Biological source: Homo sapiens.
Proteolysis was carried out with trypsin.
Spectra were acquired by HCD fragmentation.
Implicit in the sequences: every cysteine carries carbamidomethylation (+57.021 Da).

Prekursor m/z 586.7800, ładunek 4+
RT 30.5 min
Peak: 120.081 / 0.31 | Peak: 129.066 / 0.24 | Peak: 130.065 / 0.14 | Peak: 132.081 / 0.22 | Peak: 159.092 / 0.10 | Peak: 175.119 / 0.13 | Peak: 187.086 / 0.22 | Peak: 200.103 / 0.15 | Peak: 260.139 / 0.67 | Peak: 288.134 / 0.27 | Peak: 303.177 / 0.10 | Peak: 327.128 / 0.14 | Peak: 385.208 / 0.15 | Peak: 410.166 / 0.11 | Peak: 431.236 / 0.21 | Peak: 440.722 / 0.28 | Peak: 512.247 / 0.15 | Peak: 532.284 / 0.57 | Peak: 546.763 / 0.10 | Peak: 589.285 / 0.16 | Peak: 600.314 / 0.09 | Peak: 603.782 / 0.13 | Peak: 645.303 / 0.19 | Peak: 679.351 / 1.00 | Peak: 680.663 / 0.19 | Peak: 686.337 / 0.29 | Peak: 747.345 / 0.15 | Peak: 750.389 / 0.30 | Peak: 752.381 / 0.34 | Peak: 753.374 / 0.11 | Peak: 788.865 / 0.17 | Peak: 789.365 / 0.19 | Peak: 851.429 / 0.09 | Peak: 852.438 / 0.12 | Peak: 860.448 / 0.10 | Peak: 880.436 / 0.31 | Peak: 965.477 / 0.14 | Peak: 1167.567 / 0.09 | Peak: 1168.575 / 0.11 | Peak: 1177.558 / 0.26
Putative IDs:
* TWSATARGAHQPDNTAFTQQR: 90%
Calculated monoisotopic mass: 2343.1105 Da | Cleavages seen: 10 of 20 | Species: Homo sapiens | Measured neutral mass: 2343.091 Da | Stretches of unproven order: T1-W2, S3-Q11, P12-D13
Peak assignments: 679.351 y5; 260.139 a2; 532.284 y4; 120.081 Imm-F; 750.389 y6; 686.337 y19 3+; 288.134 b2; 1177.558 y10; 129.066 internal GA; 431.236 y3; 789.365 b15-NH3 2+; 788.865 b15-H2O 2+; 589.285 y10 2+; 747.345 b14 2+; 965.477 y8; 327.128 internal PDN; 175.119 y1; 1168.575 b11 isotope; 303.177 y2; 159.092 Imm-W; 1167.567 b11; 851.429 y7